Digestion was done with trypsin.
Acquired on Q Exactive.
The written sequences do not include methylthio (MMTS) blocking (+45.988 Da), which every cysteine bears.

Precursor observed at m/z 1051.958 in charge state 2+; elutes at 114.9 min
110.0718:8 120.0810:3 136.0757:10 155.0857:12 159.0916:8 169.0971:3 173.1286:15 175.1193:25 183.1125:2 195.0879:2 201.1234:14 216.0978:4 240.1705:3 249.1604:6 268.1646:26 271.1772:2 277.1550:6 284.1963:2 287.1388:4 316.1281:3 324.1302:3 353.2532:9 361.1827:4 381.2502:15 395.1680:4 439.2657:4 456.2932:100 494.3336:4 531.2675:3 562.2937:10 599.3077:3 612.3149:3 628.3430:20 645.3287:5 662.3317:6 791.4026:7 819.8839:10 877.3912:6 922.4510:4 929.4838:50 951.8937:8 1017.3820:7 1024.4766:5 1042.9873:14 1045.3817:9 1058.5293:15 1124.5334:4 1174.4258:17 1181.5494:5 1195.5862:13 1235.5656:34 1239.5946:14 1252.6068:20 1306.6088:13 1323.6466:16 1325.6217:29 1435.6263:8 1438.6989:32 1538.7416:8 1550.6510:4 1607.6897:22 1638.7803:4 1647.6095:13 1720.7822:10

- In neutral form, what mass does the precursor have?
  That works out to 2101.901 Da: (m/z − 1.00728) × 2.

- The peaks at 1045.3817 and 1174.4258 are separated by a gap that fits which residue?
  A gap of 129.0441 fits glutamate (E), residue mass 129.0426.

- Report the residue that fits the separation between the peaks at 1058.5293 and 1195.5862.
  Gap 137.0569: histidine (H), residue mass 137.0589.

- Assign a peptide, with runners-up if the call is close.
    TVCDWEAGHEPFNDPALR | 0.99

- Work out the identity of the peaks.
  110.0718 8 Imm-H
120.0810 3 Imm-F
136.0757 10 unknown
155.0857 12 unknown
159.0916 8 Imm-W
169.0971 3 int. PA
173.1286 15 a2
175.1193 25 y1
183.1125 2 b2-H2O
195.0879 2 int. GH
201.1234 14 b2
216.0978 4 unknown
240.1705 3 unknown
249.1604 6 unknown
268.1646 26 unknown
271.1772 2 y2-NH3
277.1550 6 unknown
284.1963 2 unknown
287.1388 4 unknown
316.1281 3 int. WE
324.1302 3 int. GHE
353.2532 9 unknown
361.1827 4 unknown
381.2502 15 unknown
395.1680 4 int. EAGH
439.2657 4 y4-NH3
456.2932 100 y4
494.3336 4 unknown
531.2675 3 unknown
562.2937 10 unknown
599.3077 3 unknown
612.3149 3 unknown
628.3430 20 unknown
645.3287 5 unknown
662.3317 6 y12++
791.4026 7 unknown
819.8839 10 y14++
877.3912 6 y15++
922.4510 4 unknown
929.4838 50 y8
951.8937 8 y16++
1017.3820 7 unknown
1024.4766 5 unknown
1042.9873 14 unknown
1045.3817 9 b9
1058.5293 15 y9
1124.5334 4 unknown
1174.4258 17 b10
1181.5494 5 unknown
1195.5862 13 y10
1235.5656 34 y11-NH3
1239.5946 14 unknown
1252.6068 20 y11
1306.6088 13 y12-NH3
1323.6466 16 y12
1325.6217 29 unknown
1435.6263 8 unknown
1438.6989 32 unknown
1538.7416 8 unknown
1550.6510 4 unknown
1607.6897 22 unknown
1638.7803 4 y14
1647.6095 13 b14
1720.7822 10 unknown
Further peaks fit a co-eluting peptide: PGLLLGDEAPNFEADTTQGR (2+), giving b3 268.16, b4 381.25, b5 494.33, y5 562.29, y15 1607.69, y16 1720.78